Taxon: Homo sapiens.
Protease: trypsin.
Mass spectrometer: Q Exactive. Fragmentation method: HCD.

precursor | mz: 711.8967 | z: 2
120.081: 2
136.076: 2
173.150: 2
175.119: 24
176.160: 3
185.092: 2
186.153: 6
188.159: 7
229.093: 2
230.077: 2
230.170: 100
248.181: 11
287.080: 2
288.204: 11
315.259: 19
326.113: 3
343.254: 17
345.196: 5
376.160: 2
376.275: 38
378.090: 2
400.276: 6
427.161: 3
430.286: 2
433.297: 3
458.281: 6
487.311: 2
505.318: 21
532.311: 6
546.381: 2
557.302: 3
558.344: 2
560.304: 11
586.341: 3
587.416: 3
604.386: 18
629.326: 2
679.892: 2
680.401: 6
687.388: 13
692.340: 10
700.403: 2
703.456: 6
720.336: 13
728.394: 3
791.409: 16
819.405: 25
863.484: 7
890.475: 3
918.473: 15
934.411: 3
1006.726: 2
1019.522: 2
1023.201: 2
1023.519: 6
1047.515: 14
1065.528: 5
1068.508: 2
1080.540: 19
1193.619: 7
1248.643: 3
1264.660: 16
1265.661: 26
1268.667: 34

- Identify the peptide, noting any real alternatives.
  [TMT6plex]-LGC[Carbamidomethyl]C[Carbamidomethyl]VVEK[TMT6plex]
Confidence in the match: confident
Alternatives: none close

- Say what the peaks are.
  376.275 y1; 505.318 y2; 604.386 y3; 703.456 y4; 863.484 y5; 1023.519 y6; 1080.540 y7; 343.254 b1; 400.276 b2; 560.304 b3; 720.336 b4; 819.405 b5; 918.473 b6; 1047.515 b7; 487.311 y2-H2O; 315.259 a1; 532.311 a3; 692.340 a4; 791.409 a5; 890.475 a6; 1019.522 a7; 378.090 internal GC[Carbamidomethyl]C[Carbamidomethyl]; 230.170 whole tag

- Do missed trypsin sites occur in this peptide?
  None.

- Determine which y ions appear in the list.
  y1, y2, y3, y4, y5, y6 and y7.

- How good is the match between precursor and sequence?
  By calculation the m/z is 711.8961, which means an error of +0.8 ppm.

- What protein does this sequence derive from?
  CDC42 small effector protein 1 (CDC42SE1, Q9NRR8), residues 8 to 15.